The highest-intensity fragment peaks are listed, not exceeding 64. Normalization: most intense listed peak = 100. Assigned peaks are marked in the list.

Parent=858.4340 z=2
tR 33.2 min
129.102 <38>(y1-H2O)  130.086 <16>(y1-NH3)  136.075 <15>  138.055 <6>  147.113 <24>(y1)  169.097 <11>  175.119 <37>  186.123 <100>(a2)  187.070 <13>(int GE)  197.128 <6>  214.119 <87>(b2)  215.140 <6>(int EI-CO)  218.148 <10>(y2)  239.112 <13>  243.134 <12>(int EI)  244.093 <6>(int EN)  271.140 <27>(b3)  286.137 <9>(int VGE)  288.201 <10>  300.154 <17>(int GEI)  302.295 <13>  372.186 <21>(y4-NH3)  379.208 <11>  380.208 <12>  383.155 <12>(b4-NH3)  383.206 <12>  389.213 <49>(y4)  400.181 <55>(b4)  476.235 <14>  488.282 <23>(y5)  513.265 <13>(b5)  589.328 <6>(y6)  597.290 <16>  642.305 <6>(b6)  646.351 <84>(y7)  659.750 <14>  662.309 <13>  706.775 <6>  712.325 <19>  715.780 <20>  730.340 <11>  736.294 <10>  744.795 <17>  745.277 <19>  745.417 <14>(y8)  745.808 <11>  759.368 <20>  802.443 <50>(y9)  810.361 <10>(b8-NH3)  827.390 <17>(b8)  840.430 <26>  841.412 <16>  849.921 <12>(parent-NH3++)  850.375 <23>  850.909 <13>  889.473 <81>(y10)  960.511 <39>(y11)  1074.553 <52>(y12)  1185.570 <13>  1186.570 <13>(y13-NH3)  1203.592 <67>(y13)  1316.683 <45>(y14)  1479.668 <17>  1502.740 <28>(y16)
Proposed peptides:
* NVGEIENASGVGTVGNAK - leaning, 75%
* NVGELENASGVGTVGNAK - doubtful, 20%
These differ only by I and L, which have the same mass.

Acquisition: Peptides were generated by digestion with trypsin.